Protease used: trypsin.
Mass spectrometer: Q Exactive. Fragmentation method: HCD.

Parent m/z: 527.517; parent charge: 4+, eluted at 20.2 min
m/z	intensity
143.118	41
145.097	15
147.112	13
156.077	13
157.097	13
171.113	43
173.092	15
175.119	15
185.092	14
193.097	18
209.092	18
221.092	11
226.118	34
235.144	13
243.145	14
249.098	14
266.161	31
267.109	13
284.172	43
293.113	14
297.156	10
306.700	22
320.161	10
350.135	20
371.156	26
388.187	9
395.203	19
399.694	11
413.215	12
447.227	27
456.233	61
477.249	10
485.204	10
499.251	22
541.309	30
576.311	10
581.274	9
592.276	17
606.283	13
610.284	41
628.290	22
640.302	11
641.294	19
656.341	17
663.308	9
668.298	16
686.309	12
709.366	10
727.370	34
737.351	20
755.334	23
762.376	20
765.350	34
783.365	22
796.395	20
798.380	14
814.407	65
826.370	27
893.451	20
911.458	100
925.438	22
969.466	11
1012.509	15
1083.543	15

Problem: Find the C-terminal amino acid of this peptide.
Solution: That is lysine (K).

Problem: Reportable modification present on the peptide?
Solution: No reportable modification.

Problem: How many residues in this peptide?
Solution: 19 residues long.

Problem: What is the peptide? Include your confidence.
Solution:
1) VANKYEGYVATPSADKEHK [0.99]

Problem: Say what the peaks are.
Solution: 147.112 = y(1) +K, 284.172 = y(2) +H, 413.215 = y(3) +E, 541.309 = y(4) +K, 656.341 = y(5) +D, 727.370 = y(6) +A, 814.407 = y(7) +S, 911.458 = y(8) +P, 456.233 = y(8)++, 1012.509 = y(9) +T, 1083.543 = y(10) +A, 171.113 = b(2) +VA, 576.311 = b(5) +NKY, 762.376 = b(7) +EG, 925.438 = b(8) +Y, 266.161 = y(2)-H2O, 395.203 = y(3)-H2O, 320.161 = y(5)-NH3++, 709.366 = y(6)-H2O, 796.395 = y(7)-H2O, 893.451 = y(8)-H2O, 447.227 = y(8)-H2O++, 143.118 = a(2), 145.097 = int(AT-CO), 157.097 = int(PS-CO), 173.092 = int(AT), 185.092 = int(PS), 193.097 = int(GY-CO), 221.092 = int(GY), 243.145 = int(NK), 249.098 = int(EH-H2O), 267.109 = int(EH), 293.113 = int(YE), 350.135 = int(YEG), 371.156 = int(PSAD), 477.249 = int(ANKY), 499.251 = int(PSADK), 628.290 = int(PSADKE)

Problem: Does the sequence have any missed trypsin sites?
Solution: The count is 2, after K4 and K16.

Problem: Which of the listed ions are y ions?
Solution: y1, y2, y3, y4, y5, y6, y7, y8, y9 and y10.

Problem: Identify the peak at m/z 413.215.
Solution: That peak, m/z 413.215, is y(3): the last 3 residues (EHK), charge 1+.

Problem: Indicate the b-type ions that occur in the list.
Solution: b2, b5, b7 and b8.